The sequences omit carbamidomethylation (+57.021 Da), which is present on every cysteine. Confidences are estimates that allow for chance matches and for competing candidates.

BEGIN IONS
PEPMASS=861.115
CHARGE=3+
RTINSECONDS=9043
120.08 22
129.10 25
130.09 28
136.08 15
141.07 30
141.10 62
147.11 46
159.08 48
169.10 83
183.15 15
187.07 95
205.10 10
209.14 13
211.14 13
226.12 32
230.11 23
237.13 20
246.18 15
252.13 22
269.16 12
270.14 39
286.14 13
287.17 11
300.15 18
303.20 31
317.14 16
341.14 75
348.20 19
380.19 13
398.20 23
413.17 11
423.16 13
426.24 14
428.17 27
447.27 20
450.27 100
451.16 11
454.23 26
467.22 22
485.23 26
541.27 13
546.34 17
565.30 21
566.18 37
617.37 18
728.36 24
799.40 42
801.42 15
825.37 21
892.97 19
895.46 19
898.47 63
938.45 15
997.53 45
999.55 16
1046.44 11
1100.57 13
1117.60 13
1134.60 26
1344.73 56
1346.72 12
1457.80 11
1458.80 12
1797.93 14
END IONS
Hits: {"GELPATQSPQDLPLHVVAYDFGVK": "very strong, 99%"}
PTMs: none
Elemental formula: C118H181N29O36
Calculated monoisotopic mass: 2580.3224 Da
Matched intensity: 77%
Cleavages seen: 14 of 23
Protein: Carbamoyl phosphate synthase small chain (carA, B4F2U0)
Species: Proteus mirabilis
Order not fixed by the main ion series: G1-E2, P4-D11, P13-L14
Ions assigned:
120.08: Imm-F
129.10: y(1)-H2O
130.09: y(1)-NH3
136.08: Imm-Y
141.10: int PA-CO
147.11: y(1)
159.08: a(2)
169.10: int PA
183.15: int LP-CO
187.07: b(2)
205.10: int FG
209.14: int HV-CO
211.14: int LP
226.12: int PQ
230.11: int TQ
237.13: int HV
246.18: y(2)
252.13: int PAT-H2O
270.14: int PAT
300.15: b(3)
303.20: y(3)
317.14: int TQS
341.14: int PQD
348.20: int PLH
398.20: int PATQ
447.27: int PLHV
450.27: y(4)
454.23: int PQDL
485.23: int PATQS
546.34: int PLHVV
565.30: y(5)
617.37: int PLHVVA
728.36: y(6)
799.40: y(7)
898.47: y(8)
997.53: y(9)
1134.60: y(10)
1344.73: y(12)
1457.80: y(13)
1458.80: y(13) isotope

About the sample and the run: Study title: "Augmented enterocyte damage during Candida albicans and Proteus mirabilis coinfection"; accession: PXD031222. Species listed for the study: Candida albicans and Proteus mirabilis HI4320. Sample conditions: strain: HI4320; medium: KBM cell culture medium; treatment: none (unconditioned medium); time: 5 h. Digestion enzyme: trypsin. Instrument | Q Exactive HF.